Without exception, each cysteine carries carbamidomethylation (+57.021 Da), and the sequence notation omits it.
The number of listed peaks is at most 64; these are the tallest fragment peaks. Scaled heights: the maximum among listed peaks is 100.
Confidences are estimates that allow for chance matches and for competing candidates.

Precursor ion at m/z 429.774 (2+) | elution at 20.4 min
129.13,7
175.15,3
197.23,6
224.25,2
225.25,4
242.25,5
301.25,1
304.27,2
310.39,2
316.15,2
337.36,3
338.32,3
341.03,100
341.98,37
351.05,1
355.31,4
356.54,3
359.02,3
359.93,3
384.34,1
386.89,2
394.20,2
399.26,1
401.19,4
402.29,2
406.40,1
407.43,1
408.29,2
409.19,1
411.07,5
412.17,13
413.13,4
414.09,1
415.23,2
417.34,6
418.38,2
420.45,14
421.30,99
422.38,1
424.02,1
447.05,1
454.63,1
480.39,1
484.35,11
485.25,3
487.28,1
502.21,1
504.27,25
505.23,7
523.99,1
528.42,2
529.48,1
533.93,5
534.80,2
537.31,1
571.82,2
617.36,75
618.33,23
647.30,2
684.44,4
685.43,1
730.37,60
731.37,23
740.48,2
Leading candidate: KLLSIER, 90%
Elemental formula: C38H71N11O11
Share of listed intensity explained: 43%
Bonds covered: 5 of 6
Order not shown by the fragments: I5-E6
Matched peaks:
175.15,y1
417.34,y3
504.27,y4
617.36,y5
730.37,y6
242.25,b2
355.31,b3
684.44,b6
224.25,b2-H2O
225.25,b2-NH3
337.36,b3-H2O
338.32,b3-NH3
420.45,parent-H2O^2+
418.38,y3 iso1
505.23,y4 iso1
618.33,y5 iso1
685.43,b6 iso1
731.37,y6 iso1

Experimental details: The material is from Chlamydomonas reinhardtii. Sample details: run type: fraction series; material: whole cells; fraction: 50. Protein digestion was performed with trypsin. Fragmentation technique: CID. Fragments were measured at unit resolution, so match them within 0.5 m/z.